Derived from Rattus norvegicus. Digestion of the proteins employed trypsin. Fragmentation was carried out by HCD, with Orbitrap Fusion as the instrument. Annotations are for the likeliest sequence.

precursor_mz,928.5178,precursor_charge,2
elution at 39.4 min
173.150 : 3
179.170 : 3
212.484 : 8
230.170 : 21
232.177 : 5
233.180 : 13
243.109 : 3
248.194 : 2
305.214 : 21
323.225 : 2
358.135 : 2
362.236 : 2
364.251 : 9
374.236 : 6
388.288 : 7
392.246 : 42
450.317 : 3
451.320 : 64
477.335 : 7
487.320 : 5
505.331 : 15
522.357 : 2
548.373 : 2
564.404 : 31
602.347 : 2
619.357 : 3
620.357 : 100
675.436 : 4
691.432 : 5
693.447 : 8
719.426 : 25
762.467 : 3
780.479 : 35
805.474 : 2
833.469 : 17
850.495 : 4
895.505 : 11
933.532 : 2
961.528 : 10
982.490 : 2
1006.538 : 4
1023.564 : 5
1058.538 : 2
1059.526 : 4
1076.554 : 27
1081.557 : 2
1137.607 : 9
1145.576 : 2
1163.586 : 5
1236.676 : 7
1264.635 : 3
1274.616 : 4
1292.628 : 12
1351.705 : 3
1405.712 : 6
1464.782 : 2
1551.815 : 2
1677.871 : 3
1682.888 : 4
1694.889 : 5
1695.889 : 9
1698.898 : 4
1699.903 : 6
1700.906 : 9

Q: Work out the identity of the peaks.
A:
243.109,internal-NQ
305.214,whole tag
358.135,internal-NQD
364.251,a1
392.246,b1
451.320,y1
477.335,a2
487.320,b2-H2O
505.331,b2
564.404,y2
602.347,b3-H2O
620.357,b3
675.436,y3-H2O
691.432,a4
693.447,y3
719.426,b4
762.467,y4-H2O
780.479,y4
805.474,a5
833.469,b5
895.505,y5
933.532,a6
961.528,b6
1006.538,y6-NH3
1023.564,y6
1058.538,b7-H2O
1059.526,b7-NH3
1076.554,b7
1137.607,y7
1145.576,b8-H2O
1163.586,b8
1236.676,y8
1264.635,a9
1274.616,b9-H2O
1292.628,b9
1351.705,y9
1405.712,b10
1464.782,y10

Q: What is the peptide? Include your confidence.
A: [TMTpro]-SLDVNQDSELK[TMTpro] (almost certain, 99%)

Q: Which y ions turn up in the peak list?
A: y1, y2, y3, y4, y5, y6, y7, y8, y9 and y10.

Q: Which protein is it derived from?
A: S100 calcium binding protein A13 (S100a13, A0ABK0L907), residues 62 to 72.

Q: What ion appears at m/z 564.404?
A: The peak at m/z 564.404 is assigned to y2, which represents the last 2 residues (LK), charge 1+.